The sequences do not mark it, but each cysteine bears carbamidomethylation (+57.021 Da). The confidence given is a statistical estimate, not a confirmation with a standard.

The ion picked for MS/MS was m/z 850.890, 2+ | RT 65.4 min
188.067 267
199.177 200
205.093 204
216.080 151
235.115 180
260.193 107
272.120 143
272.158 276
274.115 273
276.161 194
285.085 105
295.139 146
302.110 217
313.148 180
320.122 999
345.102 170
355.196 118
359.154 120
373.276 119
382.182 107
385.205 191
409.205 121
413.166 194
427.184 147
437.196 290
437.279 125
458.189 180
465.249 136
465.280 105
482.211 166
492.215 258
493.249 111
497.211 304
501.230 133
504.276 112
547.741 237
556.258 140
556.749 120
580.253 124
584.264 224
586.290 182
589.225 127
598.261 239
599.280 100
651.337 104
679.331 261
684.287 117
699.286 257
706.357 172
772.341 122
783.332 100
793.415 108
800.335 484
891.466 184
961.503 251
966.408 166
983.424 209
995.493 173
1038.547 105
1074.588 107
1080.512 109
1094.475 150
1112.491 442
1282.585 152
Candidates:
1. MAPHFDTPSQIGVDW (prob. 0.99)
Formula: C77H109N19O23S | Monoisotopic mass: 1699.7664 Da | Matched intensity: 42% | Bond coverage: 8 of 14 | Protein: Internal virion protein (gp36, A9J7C3) | Location: 877-891 | Species: Pseudomonas phage | Neutral mass: 1699.765 Da | Order taken from the database: M1-H4, P8-Q10, I11-G12
Assigned peaks:
188.067 267 ?
199.177 200 ?
205.093 204 y1+
216.080 151 ?
235.115 180 ?
260.193 107 ?
272.120 143 ?
272.158 276 ?
274.115 273 ?
276.161 194 ?
285.085 105 ?
295.139 146 internal PSQ-H2O
302.110 217 y2-H2O+
313.148 180 internal PSQ
320.122 999 y2+
345.102 170 ?
355.196 118 ?
359.154 120 ?
373.276 119 ?
382.182 107 ?
385.205 191 internal IGVD
409.205 121 ?
413.166 194 ?
427.184 147 ?
437.196 290 b4+
437.279 125 ?
458.189 180 ?
465.249 136 ?
465.280 105 ?
482.211 166 ?
492.215 258 ?
493.249 111 ?
497.211 304 internal PHFD
501.230 133 ?
504.276 112 ?
547.741 237 b10-H2O++
556.258 140 ?
556.749 120 b10++
580.253 124 ?
584.264 224 b5+
586.290 182 ?
589.225 127 ?
598.261 239 internal PHFDT
599.280 100 ?
651.337 104 ?
679.331 261 ?
684.287 117 ?
699.286 257 b6+
706.357 172 ?
772.341 122 a7+
783.332 100 ?
793.415 108 ?
800.335 484 b7+
891.466 184 ?
961.503 251 ?
966.408 166 b9-H2O+
983.424 209 ?
995.493 173 ?
1038.547 105 ?
1074.588 107 ?
1080.512 109 ?
1094.475 150 b10-H2O+
1112.491 442 b10+
1282.585 152 b12+

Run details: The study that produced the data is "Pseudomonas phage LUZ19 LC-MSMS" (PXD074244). The biological source of the sample is Pseudomonas phage LUZ19. Proteolytic enzyme: trypsin. Measured on impact II.